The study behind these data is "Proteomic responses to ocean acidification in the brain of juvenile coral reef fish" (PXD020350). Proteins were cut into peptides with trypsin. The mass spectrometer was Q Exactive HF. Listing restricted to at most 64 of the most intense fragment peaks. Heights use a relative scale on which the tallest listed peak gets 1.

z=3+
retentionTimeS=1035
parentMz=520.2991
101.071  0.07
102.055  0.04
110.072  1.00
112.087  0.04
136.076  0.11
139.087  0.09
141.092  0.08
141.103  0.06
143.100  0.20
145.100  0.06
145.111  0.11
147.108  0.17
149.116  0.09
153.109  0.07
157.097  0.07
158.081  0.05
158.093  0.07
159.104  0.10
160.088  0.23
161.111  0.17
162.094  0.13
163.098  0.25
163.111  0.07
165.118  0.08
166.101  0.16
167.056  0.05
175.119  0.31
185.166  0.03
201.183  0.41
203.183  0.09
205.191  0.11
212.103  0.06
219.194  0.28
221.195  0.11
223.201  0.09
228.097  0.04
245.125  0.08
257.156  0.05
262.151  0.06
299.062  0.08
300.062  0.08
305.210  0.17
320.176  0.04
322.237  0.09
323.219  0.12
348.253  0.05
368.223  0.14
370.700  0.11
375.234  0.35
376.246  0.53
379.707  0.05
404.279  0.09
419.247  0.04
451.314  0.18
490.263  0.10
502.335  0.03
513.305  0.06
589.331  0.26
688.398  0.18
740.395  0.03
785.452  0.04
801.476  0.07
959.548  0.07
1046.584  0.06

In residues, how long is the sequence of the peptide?
Its length is 12 residues.

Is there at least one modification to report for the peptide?
Reportable modification: yes; an iTRAQ 8-plex tag on the N-terminus.

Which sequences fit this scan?
[+304.2054]-AHSGTLVVDISR
Certainty: very strong
Runners-up: none found

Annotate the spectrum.
imm(H) at 110.072, imm(R-NH3) at 112.087, y1-NH3 at 158.093, y1 at 175.119, y2-NH3 at 245.125, b2++ at 257.156, y2 at 262.151, cleaved tag at 305.210, b4-H2O++ at 320.176, a1 at 348.253, b5-H2O++ at 370.700, y3 at 375.234, b1 at 376.246, b5++ at 379.707, y4 at 490.263, b2 at 513.305, y5 at 589.331, y6 at 688.398, b5-H2O at 740.395, y7 at 801.476, y9 at 959.548, y10 at 1046.584

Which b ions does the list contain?
b1, b2 and b5.